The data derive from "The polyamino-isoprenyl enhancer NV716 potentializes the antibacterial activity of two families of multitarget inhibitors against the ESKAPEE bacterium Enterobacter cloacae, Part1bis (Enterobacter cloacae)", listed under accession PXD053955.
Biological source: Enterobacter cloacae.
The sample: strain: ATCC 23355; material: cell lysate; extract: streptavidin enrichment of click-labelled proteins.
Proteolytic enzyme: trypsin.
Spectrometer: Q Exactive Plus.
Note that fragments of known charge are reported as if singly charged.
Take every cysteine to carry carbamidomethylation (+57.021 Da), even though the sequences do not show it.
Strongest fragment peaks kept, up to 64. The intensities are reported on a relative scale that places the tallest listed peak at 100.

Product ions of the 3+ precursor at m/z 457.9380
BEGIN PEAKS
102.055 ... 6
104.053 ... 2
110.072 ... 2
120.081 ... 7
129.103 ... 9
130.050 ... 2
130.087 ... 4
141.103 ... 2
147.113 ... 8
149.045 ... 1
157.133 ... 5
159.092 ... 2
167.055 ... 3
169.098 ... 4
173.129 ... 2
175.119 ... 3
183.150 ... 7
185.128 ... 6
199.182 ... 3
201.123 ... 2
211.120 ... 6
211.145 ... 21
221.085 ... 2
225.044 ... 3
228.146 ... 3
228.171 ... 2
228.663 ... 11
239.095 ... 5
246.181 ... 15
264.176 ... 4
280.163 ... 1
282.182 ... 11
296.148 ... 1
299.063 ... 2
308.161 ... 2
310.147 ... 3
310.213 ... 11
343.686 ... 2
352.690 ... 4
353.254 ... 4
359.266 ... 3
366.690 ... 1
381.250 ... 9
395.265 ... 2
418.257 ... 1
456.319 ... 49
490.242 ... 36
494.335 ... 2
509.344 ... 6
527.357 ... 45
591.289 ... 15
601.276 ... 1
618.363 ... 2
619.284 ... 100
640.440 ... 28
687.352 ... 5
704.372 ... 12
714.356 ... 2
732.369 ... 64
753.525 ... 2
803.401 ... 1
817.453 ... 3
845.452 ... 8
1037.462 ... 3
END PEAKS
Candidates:
  ARFDELIAPLVK (prob. 99%)
Mods: none
Elemental formula: C64H106N16O17
Monoisotopic mass: 1370.7922 Da
Explained intensity: 88%
Backbone bonds with an ion: 9 of 11
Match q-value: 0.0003
Source protein: Chaperone protein HscA (hscA, A0A7H8UE09)
Observed mass: 1370.792 Da
Peak annotations: 102.055 is imm(E), 120.081 is imm(F), 129.103 is y1-H2O+, 130.087 is y1-NH3+, 141.103 is int(AP-CO), 147.113 is y1+, 157.133 is int(IA-CO), 169.098 is int(AP), 183.150 is int(PL-CO), 185.128 is int(IA), 211.120 is b2-NH3+, 211.145 is int(PL), 228.146 is b2+, 228.171 is y2-H2O+, 228.663 is y4++, 246.181 is y2+, 282.182 is int(IAP), 310.147 is b5++, 310.213 is int(PLV), 359.266 is y3+, 366.690 is b6++, 381.250 is int(APLV), 395.265 is int(LIAP), 456.319 is y4+, 490.242 is b4+, 527.357 is y5+, 591.289 is a5+, 601.276 is b5-H2O+, 619.284 is b5+, 640.440 is y6+, 704.372 is a6+, 714.356 is b6-H2O+, 732.369 is b6+, 753.525 is y7+, 817.453 is a7+, 845.452 is b7+